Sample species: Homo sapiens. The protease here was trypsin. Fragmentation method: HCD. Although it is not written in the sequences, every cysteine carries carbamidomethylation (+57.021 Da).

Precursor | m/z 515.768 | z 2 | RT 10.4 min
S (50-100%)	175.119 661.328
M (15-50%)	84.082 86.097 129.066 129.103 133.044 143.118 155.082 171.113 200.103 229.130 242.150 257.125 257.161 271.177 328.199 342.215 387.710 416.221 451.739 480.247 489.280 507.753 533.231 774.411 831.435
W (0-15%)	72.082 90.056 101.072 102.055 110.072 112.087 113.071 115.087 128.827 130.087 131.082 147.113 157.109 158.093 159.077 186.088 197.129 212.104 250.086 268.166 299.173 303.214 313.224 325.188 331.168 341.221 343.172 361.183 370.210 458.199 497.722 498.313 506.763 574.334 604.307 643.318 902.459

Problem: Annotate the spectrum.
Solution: 147.113 -> y1 +K, 303.214 -> y2 +R, 489.280 -> y4 +GE, 604.307 -> y5 +D, 661.328 -> y6 +G, 331.168 -> y6++, 774.411 -> y7 +L, 387.710 -> y7++, 831.435 -> y8 +G, 416.221 -> y8++, 451.739 -> y9++ +A, 480.247 -> y10++ +G, 129.066 -> b2 +AG, 200.103 -> b3 +A, 257.125 -> b4 +G, 370.210 -> b5 +L, 129.103 -> y1-H2O, 130.087 -> y1-NH3, 643.318 -> y6-H2O, 101.072 -> a2, 229.130 -> a4, 342.215 -> a5, 506.763 -> parent-H2O++, 143.118 -> internal-GL-CO, 171.113 -> internal-GL, 186.088 -> internal-GAG, 242.150 -> internal-AGL, 299.173 -> internal-GAGL, 343.172 -> internal-GER, 458.199 -> internal-DGER, 84.082 -> K-NH3 immonium, 86.097 -> L/I immonium, 102.055 -> E immonium, 112.087 -> R-NH3 immonium

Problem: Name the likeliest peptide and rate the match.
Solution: AGAGLGDGERK (confidence 0.99)

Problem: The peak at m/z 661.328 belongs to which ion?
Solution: That peak, m/z 661.328, is y6: the last 6 residues (GDGERK), charge 1+.

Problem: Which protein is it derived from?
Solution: Serrate RNA effector molecule homolog (SRRT, Q9BXP5), residues 291 to 301.